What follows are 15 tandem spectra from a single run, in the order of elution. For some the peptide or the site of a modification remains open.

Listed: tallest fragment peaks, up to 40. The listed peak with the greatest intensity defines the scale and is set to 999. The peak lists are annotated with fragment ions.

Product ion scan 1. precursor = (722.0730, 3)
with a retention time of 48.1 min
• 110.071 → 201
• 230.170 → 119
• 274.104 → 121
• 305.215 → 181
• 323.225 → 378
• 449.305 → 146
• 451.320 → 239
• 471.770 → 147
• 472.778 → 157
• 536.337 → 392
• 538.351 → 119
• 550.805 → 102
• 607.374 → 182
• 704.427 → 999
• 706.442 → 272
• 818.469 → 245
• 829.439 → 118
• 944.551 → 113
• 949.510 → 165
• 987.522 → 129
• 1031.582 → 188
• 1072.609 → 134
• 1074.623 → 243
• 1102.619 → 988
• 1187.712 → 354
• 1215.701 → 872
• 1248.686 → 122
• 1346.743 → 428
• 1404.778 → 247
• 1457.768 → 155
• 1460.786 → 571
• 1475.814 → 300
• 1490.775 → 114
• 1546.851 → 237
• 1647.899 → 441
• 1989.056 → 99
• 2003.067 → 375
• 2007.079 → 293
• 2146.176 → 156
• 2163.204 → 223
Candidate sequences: unknown

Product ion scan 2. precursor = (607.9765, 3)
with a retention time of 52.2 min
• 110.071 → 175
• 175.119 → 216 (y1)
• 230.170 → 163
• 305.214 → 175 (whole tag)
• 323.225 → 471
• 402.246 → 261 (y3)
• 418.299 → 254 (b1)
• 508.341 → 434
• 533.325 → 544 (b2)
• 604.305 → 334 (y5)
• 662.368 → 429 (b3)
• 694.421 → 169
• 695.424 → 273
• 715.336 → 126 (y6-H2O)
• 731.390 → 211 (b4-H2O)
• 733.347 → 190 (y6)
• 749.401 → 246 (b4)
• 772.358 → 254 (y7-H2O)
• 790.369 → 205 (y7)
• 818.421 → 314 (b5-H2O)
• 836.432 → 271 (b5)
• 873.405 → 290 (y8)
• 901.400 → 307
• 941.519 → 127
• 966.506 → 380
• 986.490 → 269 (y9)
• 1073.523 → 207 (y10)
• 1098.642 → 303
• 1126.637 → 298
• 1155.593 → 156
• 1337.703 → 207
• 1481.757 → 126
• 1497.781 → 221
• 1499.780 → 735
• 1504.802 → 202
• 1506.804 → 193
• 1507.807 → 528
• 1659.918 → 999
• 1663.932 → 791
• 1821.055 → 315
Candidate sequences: {"[TMTpro]-IDESSLT[Dehydrated]GESDQVR": "85%"}
Theoretical neutral mass: 1820.9077 Da; Precursor error: -0.0 ppm; Explained intensity: 39%

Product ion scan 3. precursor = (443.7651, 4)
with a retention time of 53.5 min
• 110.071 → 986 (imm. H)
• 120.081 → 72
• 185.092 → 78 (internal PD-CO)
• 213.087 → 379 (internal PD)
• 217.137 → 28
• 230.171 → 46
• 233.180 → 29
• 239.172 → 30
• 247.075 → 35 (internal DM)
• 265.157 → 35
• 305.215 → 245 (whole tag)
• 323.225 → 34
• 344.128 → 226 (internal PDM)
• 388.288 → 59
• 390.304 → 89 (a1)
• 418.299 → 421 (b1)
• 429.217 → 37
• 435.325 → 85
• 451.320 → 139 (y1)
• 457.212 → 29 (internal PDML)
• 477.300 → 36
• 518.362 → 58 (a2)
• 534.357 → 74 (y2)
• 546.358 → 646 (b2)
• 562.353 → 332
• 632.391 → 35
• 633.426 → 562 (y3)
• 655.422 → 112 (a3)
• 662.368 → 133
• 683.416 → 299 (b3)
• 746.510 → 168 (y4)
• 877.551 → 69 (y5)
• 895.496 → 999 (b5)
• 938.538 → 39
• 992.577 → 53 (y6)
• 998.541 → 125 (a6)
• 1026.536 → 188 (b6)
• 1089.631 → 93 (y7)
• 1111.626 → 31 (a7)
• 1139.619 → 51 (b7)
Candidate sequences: {"[TMTpro]-LQHPDMLVT[Dehydrated]K[TMTpro]": "90%"}
Theoretical neutral mass: 1771.0312 Da; Precursor error: +0.1 ppm; Explained intensity: 86%

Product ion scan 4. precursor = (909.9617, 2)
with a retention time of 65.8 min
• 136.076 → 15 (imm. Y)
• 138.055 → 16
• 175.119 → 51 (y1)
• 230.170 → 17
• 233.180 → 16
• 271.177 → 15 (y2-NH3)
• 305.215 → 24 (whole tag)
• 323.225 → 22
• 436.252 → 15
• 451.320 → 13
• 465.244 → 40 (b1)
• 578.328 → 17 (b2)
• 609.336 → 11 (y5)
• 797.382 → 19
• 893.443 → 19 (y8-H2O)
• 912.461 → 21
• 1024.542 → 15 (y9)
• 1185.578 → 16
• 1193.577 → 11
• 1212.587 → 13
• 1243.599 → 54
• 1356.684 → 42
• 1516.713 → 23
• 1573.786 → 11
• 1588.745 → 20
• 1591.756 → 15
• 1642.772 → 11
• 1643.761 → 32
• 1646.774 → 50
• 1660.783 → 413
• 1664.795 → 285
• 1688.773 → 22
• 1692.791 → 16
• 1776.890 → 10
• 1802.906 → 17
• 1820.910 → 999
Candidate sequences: {"[TMTpro]-C[Carbamidomethyl]LGC[Carbamidomethyl]ISNTASYLR": "90%"}
Theoretical neutral mass: 1817.9089 Da; Precursor error: -0.0 ppm; Explained intensity: 9%

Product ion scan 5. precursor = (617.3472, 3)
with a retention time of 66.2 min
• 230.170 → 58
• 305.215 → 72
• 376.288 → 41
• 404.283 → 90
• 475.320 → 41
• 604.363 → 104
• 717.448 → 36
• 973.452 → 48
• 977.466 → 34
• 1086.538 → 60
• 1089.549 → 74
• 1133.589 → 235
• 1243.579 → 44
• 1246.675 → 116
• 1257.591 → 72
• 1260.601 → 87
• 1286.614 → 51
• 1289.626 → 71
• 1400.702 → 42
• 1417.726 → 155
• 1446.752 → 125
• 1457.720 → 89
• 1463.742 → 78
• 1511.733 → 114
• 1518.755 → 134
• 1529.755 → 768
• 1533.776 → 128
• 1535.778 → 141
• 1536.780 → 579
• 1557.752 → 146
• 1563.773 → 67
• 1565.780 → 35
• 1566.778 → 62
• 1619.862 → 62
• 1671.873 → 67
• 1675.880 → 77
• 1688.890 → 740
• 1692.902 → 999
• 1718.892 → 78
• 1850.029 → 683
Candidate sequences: no confident match

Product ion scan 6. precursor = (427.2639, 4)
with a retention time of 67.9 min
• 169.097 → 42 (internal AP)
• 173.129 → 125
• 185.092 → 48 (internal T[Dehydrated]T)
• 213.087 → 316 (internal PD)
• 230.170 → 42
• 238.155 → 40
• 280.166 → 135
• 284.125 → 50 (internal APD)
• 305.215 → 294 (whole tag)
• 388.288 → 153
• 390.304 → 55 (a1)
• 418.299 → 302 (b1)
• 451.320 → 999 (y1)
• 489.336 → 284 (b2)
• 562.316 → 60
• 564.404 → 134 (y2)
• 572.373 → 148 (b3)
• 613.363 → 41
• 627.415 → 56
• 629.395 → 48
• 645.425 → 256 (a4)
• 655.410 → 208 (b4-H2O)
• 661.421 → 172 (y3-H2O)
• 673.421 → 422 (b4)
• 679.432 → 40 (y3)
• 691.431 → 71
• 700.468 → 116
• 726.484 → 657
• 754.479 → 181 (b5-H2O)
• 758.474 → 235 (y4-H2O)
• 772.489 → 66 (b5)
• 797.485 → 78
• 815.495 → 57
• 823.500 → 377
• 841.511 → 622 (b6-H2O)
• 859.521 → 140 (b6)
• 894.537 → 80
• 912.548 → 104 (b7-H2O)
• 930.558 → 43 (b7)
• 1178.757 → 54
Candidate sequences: {"[TMTpro]-LAT[Dehydrated]TVSAPDLK[TMTpro]": "75%", "[TMTpro]-LATT[Dehydrated]VSAPDLK[TMTpro]": "15%"}
The site of the modification is ambiguous.

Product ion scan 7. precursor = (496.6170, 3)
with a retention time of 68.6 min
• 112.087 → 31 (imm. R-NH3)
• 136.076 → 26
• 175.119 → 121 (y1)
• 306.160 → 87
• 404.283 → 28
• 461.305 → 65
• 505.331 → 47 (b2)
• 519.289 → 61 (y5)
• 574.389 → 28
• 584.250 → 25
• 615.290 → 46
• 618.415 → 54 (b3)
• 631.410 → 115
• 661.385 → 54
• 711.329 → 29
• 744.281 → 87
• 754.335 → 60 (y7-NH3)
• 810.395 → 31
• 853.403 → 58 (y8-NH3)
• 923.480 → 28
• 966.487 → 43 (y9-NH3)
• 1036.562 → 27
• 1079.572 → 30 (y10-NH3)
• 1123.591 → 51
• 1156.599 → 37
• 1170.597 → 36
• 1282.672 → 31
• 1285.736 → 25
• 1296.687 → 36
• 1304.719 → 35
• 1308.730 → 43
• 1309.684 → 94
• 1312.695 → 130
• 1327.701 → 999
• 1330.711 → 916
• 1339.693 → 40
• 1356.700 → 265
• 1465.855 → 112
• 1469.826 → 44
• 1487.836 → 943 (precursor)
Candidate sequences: {"[TMTpro]-SLLVTELGSSR with a sodium ion in place of a proton (+21.982 Da) (unlocalised)": "40%"}

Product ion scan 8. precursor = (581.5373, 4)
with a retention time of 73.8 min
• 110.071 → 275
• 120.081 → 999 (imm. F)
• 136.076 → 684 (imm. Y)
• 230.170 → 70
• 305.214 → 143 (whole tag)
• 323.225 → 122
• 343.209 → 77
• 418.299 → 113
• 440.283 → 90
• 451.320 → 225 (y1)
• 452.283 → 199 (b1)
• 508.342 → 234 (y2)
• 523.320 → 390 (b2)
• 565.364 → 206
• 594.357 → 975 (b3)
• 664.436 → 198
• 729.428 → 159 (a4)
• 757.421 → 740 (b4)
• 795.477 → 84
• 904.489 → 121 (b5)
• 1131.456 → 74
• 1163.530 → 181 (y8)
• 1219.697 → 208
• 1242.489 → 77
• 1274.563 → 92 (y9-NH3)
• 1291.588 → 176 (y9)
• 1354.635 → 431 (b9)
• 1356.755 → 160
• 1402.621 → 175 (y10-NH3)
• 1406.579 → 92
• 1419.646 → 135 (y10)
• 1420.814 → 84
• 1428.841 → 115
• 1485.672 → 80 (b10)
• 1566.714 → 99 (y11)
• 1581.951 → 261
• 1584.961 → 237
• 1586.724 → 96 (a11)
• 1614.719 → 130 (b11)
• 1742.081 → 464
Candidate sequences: {"[TMTpro]-FAAYFQQGDMESNGK[TMTpro] + a sodium ion in place of a proton (+21.982 Da) (site open)": "90%"}

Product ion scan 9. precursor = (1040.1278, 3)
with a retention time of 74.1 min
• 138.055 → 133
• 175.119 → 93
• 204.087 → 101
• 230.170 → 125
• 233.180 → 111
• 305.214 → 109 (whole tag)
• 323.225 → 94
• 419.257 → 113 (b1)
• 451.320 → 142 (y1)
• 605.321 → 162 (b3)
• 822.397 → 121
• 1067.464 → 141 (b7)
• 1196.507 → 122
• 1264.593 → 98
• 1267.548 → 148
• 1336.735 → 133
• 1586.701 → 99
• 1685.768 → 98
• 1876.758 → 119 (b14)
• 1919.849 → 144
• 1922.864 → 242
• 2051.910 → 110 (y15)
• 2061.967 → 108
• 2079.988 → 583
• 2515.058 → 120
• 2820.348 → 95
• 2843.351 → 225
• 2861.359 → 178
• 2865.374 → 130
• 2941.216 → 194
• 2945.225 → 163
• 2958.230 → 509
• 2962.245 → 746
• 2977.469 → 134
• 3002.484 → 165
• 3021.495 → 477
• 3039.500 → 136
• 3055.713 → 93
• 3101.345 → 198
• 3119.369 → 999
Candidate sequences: {"[TMTpro]-NADMSEDMQQDAVDC[Carbamidomethyl]ATQAMEK[TMTpro] with a sodium ion in place of a proton (+21.982 Da) (unlocalised)": "40%"}

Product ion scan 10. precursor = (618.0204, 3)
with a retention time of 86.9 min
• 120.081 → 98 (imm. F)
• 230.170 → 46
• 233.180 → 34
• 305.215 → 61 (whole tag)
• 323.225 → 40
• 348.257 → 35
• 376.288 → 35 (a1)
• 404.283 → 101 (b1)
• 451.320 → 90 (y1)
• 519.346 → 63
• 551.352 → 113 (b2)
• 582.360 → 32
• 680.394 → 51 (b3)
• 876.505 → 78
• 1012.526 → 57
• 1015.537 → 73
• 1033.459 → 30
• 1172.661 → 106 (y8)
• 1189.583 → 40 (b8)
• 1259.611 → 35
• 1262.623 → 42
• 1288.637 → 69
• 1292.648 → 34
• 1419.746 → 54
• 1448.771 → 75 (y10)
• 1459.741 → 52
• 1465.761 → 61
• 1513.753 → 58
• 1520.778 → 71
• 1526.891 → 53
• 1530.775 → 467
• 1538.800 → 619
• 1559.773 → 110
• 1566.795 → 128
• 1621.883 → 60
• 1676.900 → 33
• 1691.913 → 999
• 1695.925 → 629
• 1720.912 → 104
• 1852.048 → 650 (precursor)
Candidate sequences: {"[TMTpro]-VFEFGGPEVLK[TMTpro], carrying a sodium ion in place of a proton (+21.982 Da) at an undetermined site": "40%"}

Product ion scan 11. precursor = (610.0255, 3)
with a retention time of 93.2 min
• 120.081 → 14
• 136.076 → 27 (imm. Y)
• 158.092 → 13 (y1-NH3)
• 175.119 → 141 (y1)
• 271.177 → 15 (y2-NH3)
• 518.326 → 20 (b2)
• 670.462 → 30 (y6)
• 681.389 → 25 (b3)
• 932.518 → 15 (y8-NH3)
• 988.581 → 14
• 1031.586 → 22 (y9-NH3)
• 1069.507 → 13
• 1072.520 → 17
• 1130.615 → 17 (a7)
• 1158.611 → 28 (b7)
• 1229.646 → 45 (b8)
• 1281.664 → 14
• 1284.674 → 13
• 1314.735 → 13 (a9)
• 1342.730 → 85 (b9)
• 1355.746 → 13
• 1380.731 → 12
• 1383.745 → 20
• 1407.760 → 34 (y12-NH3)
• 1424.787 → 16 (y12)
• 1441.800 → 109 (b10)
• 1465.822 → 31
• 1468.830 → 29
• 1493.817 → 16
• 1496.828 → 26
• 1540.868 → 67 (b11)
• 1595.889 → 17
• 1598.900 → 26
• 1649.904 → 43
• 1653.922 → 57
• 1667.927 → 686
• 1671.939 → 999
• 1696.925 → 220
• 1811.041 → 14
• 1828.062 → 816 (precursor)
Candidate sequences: {"[TMTpro]-VNYVVQEAIVVIR, carrying a sodium ion in place of a proton (+21.982 Da) at an undetermined site": "90%"}

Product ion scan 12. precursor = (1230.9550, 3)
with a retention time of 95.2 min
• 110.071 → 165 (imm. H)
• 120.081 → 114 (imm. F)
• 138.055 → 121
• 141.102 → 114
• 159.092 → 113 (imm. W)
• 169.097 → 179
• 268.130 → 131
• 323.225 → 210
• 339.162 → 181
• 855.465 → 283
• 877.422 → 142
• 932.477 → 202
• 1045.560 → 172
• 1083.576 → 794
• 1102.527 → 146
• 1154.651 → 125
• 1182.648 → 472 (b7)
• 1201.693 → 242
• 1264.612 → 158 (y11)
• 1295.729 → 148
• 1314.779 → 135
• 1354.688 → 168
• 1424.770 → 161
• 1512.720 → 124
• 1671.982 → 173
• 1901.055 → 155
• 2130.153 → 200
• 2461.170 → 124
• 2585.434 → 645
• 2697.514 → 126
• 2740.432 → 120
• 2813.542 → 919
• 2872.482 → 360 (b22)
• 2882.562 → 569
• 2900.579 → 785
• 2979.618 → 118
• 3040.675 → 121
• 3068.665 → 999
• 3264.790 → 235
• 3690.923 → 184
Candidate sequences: {"[TMTpro]-LEWIQAHVQC[Carbamidomethyl]EGLSEQLVFNSVTNC[Carbamidomethyl]LGPR with an M+2 precursor": "50%", "[TMTpro]-TRFSYAEYFALFHSGSAPSRSSSPPESPPAR": "15%"}
Different peptides fit this precursor.

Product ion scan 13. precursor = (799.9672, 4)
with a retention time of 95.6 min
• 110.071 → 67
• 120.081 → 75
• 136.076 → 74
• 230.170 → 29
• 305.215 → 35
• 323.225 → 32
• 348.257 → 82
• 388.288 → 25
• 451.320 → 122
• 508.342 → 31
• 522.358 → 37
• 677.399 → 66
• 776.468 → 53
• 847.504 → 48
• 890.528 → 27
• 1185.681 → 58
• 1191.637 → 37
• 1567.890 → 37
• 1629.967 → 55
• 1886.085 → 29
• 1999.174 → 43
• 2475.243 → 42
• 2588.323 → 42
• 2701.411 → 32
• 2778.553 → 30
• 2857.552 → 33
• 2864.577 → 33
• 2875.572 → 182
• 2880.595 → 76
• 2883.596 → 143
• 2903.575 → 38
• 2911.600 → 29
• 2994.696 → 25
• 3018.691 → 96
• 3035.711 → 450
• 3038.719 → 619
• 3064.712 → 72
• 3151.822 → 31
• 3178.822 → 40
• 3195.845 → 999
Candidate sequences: unassigned

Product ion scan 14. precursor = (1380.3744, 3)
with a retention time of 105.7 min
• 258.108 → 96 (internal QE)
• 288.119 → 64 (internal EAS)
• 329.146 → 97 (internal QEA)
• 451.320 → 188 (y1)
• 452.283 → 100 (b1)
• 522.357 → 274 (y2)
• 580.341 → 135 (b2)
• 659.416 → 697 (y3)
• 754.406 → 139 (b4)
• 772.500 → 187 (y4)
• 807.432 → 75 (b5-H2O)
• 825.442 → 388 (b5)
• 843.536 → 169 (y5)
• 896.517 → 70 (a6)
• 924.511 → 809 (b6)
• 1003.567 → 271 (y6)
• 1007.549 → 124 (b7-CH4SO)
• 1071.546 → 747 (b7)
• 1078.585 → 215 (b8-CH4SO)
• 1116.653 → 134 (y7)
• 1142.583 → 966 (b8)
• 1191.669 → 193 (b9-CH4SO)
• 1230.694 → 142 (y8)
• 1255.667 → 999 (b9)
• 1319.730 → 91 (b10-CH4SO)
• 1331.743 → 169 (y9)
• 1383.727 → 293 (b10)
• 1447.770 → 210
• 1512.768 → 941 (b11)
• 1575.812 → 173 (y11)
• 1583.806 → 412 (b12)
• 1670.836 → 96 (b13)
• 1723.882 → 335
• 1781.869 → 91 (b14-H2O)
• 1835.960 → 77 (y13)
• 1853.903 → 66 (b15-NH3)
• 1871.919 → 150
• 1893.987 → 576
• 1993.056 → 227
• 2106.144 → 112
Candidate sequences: {"[TMTpro]-FQSSAVM[Oxidation]ALQEASEAYLVGLFEDTNLC[Carbamidomethyl]AIHAK[TMTpro] with an M+1 precursor": "80%"}

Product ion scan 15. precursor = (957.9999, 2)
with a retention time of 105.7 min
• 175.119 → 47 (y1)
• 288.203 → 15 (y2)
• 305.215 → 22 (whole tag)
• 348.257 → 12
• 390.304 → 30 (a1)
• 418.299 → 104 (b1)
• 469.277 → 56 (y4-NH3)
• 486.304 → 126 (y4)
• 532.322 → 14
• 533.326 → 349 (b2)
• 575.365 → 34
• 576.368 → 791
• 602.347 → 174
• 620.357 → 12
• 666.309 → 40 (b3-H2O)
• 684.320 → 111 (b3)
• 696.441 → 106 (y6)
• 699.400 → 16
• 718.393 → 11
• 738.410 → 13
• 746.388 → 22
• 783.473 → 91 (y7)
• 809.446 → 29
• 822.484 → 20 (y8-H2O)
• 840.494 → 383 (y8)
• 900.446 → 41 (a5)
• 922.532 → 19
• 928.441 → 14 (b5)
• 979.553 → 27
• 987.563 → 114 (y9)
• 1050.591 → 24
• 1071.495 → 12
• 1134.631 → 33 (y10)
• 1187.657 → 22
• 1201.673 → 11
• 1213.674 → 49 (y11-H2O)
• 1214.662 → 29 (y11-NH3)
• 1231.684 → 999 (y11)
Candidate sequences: {"[TMTpro]-LDC[Trioxidation]PFFGSPIPTLR": "90%"}
Theoretical neutral mass: 1913.9882 Da; Precursor error: -1.5 ppm; Explained intensity: 69%

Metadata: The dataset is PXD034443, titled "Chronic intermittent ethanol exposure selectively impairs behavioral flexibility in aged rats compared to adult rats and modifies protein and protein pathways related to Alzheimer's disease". The material is from Rattus norvegicus. Protease: trypsin. Which instrument? Q Exactive HF.